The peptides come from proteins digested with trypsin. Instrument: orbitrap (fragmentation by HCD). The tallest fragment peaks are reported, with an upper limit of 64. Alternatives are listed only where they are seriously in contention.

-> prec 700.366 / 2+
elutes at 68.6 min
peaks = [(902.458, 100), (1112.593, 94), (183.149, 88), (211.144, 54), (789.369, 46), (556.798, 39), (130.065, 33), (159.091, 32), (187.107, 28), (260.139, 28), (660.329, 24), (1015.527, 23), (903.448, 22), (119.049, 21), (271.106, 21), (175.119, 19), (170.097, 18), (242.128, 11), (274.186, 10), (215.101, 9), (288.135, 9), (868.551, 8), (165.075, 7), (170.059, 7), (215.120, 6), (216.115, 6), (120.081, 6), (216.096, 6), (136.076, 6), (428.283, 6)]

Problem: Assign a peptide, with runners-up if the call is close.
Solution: WTPILEQEEVR - 0.99

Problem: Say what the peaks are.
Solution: 175.12 (y1), 274.19 (y2), 660.33 (y5), 789.37 (y6), 902.46 (y7), 1015.53 (y8), 1112.59 (y9), 556.80 (y9^2), 288.14 (b2), 260.14 (a2), 183.15 (internal PI-28), 211.14 (internal PI), 159.09 (imm. W)

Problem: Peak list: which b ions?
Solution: b2.

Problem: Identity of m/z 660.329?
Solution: Assignment for m/z 660.329: y5, i.e. the last 5 residues (QEEVR), charge 1+.

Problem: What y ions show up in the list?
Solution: y1, y2, y5, y6, y7, y8 and y9.